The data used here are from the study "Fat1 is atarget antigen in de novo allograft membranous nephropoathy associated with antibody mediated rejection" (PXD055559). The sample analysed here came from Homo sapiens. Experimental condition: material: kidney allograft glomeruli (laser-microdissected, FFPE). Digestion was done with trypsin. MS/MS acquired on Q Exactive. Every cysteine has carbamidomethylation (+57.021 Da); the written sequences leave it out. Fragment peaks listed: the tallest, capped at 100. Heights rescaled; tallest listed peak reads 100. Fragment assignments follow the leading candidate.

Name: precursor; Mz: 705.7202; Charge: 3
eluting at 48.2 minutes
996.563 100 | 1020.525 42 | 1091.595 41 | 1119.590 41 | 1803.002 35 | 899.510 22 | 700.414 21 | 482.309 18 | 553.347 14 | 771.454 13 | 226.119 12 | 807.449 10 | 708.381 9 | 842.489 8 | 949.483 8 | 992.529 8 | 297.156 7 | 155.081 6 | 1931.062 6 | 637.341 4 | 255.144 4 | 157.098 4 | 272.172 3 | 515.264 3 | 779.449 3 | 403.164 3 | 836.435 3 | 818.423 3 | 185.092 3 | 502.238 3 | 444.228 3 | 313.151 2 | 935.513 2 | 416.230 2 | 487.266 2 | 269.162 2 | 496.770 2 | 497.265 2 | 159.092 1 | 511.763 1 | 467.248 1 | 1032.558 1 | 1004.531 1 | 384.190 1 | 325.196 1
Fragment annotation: 996.56 y10; 1020.53 b11; 1091.60 a12; 1119.59 b12; 1803.00 y19; 899.51 y9; 700.41 y6; 482.31 y4; 553.35 y5; 771.45 y7; 226.12 int PQ; 842.49 y8; 949.48 b10; 992.53 a11; 297.16 int QPA; 155.08 int PG; 1931.06 y20; 637.34 b6; 255.14 y2-17; 157.10 a2; 272.17 y2; 515.26 int PGAAFA; 185.09 b2; 313.15 b3; 384.19 int PGSAA; 325.20 int PAR
Potential peptides:
1. SPQPARPGSAAVPGAAFAPIPR	0.99
Modifications: none; Formula: C95H151N29O26; Bonds covered: 13 of 21; Protein: Isoform 2 of Synaptopodin (SYNPO, Q8N3V7-2); Precursor neutral mass: 2114.139 Da